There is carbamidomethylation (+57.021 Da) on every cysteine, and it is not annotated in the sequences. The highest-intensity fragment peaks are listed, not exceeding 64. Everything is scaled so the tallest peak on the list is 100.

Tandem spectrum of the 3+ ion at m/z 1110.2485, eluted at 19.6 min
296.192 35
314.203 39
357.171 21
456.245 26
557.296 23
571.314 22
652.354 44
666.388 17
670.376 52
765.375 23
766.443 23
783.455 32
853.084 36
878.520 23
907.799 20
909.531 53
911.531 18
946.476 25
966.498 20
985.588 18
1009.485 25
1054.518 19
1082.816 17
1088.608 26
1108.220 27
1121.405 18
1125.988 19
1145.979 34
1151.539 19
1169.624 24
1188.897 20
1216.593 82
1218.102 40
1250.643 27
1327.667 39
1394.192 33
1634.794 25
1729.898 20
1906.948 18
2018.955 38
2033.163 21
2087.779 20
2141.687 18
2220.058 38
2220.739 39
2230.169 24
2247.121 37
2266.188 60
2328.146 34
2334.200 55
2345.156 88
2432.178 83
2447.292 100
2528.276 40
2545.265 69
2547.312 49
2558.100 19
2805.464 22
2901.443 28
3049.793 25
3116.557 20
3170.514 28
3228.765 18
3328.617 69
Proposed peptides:
1) VLTINELISPNLDTESNSLLAT[+79.9663]PARKYFK at M+1 | 70%
2) VLTINELISPNLDT[+79.9663]ESNSLLATPARKYFK at M+1 | 5%
3) VLTINELISPNLDTESNS[+79.9663]LLATPARKYFK at M+1 | 5%
4) anything else | 20%
Organism: Saccharomyces cerevisiae
Peak assignments (best match):
296.192 35 b3-H2O
314.203 39 b3
357.171 21 ?
456.245 26 ?
557.296 23 ?
571.314 22 ?
652.354 44 b6-H2O
666.388 17 ?
670.376 52 b6
765.375 23 ?
766.443 23 b7-NH3
783.455 32 b7
853.084 36 ?
878.520 23 b8-H2O
907.799 20 ?
909.531 53 y7
911.531 18 ?
946.476 25 ?
966.498 20 ?
985.588 18 ?
1009.485 25 ?
1054.518 19 ?
1082.816 17 ?
1088.608 26 ?
1108.220 27 ?
1121.405 18 ?
1125.988 19 ?
1145.979 34 ?
1151.539 19 ?
1169.624 24 ?
1188.897 20 ?
1216.593 82 y21^2+
1218.102 40 ?
1250.643 27 ?
1327.667 39 ?
1394.192 33 y24^2+
1634.794 25 ?
1729.898 20 ?
1906.948 18 ?
2018.955 38 ?
2033.163 21 ?
2087.779 20 ?
2141.687 18 ?
2220.058 38 ?
2220.739 39 ?
2230.169 24 ?
2247.121 37 ?
2266.188 60 ?
2328.146 34 y20-NH3
2334.200 55 y21-H3PO4
2345.156 88 y20
2432.178 83 y21
2447.292 100 y22-H3PO4
2528.276 40 y22-NH3
2545.265 69 y22
2547.312 49 ?
2558.100 19 ?
2805.464 22 ?
2901.443 28 y25
3049.793 25 ?
3116.557 20 ?
3170.514 28 ?
3228.765 18 ?
3328.617 69 ?

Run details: Sampled organism(s): Saccharomyces cerevisiae. Anti-HA immunoprecipitation of Whi7-HA, SP3 cleanup, trypsin digestion, TiO2 phosphopeptide enrichment, Evosep One LC, timsTOF Flex ddaPASEF positive mode. Experimental condition: genotype: wild type; method: TiO2 phospho enrichment, timsTOF Flex ddaPASEF. Cleaved with trypsin.